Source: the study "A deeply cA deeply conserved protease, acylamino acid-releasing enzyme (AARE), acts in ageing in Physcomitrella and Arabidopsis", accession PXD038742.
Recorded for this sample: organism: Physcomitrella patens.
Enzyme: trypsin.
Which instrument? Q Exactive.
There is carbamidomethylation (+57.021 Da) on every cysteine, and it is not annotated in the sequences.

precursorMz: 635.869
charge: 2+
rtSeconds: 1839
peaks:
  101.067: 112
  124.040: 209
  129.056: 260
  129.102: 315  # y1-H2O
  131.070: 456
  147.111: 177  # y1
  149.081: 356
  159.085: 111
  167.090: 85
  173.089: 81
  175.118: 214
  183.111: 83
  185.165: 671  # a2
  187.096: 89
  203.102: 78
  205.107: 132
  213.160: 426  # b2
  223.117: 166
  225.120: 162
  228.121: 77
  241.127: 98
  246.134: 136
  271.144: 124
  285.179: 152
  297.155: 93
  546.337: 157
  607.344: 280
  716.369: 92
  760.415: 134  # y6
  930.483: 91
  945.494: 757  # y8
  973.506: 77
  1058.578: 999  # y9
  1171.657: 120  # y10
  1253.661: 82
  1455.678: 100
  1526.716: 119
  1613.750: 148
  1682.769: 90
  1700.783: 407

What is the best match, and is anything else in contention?
VIIGQCRPLSK, near certain

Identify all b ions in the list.
b2.